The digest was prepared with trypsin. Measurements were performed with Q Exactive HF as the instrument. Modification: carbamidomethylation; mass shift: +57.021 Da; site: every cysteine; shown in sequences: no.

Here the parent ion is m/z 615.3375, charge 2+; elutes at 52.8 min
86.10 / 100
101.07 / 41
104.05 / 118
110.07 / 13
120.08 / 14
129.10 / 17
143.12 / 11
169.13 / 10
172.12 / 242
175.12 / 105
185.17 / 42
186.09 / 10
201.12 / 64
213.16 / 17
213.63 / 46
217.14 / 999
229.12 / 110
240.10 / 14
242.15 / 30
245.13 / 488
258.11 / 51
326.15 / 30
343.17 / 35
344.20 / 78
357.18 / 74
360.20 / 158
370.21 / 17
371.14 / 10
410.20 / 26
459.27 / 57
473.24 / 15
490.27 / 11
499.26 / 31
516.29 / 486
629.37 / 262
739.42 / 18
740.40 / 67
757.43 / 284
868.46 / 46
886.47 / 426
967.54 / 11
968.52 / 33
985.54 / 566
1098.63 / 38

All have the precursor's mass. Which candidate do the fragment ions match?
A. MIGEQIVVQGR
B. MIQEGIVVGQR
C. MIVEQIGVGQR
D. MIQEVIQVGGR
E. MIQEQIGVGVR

Candidate C.

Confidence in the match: 99%
Fragment assignments: [(175.12, "y1"), (360.20, "y3"), (459.27, "y4"), (516.29, "y5"), (629.37, "y6"), (757.43, "y7"), (886.47, "y8"), (985.54, "y9"), (1098.63, "y10"), (245.13, "b2"), (344.20, "b3"), (473.24, "b4"), (343.17, "y3-NH3"), (499.26, "y5-NH3"), (740.40, "y7-NH3"), (868.46, "y8-H2O"), (967.54, "y9-H2O"), (968.52, "y9-NH3"), (217.14, "a2"), (185.17, "IV-CO internal"), (186.09, "GQ internal"), (201.12, "VE-CO internal"), (213.16, "IV internal"), (229.12, "VE internal"), (240.10, "EQ-H2O internal"), (242.15, "QI internal"), (258.11, "EQ internal"), (357.18, "VEQ internal"), (86.10, "imm L/I"), (101.07, "imm Q"), (104.05, "imm M")]